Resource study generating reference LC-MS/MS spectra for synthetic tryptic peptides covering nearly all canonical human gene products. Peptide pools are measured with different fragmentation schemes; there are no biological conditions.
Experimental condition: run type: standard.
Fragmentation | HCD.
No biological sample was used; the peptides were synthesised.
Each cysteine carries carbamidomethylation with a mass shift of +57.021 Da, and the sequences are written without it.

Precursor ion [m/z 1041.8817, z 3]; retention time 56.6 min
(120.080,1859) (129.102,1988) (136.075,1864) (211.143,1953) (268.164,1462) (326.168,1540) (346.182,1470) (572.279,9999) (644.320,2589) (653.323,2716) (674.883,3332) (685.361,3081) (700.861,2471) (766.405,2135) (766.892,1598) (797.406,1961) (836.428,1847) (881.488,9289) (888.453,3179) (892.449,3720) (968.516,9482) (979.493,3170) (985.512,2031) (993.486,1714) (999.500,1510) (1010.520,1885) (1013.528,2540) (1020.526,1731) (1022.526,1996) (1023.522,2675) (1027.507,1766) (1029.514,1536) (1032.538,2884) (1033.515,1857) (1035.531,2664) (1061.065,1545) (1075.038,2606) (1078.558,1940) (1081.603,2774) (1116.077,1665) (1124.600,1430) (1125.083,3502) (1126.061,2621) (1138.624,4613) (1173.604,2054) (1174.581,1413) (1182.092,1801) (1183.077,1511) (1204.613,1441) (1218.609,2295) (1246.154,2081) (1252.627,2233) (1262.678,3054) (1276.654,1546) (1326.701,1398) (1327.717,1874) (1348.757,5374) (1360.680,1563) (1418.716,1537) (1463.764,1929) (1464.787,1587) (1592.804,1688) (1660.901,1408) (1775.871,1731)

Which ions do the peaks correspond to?
120.080: imm. F | 211.143: internal PL | 268.164: internal PLG | 326.168: internal DPL | 346.182: y4 | 572.279: y6 | 644.320: b12-H2O^2+ | 653.323: b12^2+ | 674.883: y14^2+ | 685.361: y7 | 700.861: b13-H2O^2+ | 766.405: b14^2+ | 881.488: y9 | 888.453: b16^2+ | 892.449: b8 | 968.516: y10 | 979.493: b9 | 1013.528: b19-NH3^2+ | 1078.558: b20^2+ | 1081.603: y11 | 1138.624: y12 | 1204.613: b11 | 1348.757: y14 | 1418.716: b13 | 1463.764: y15 | 1592.804: y16 | 1775.871: b16

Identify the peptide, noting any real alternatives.
SSETRAFLSPQTLLEDPLGLSPVLPEGGGR, 99%

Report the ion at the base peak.
Ion: y6. m/z: 572.279. Corresponds to the last 6 residues (PEGGGR), charge 1+.

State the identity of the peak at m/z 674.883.
The signal at m/z 674.883 corresponds to y14^2+, namely the last 14 residues (PLGLSPVLPEGGGR), charge 2+.

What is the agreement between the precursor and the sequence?
Theory gives m/z 1041.8822; the error is then -0.5 ppm.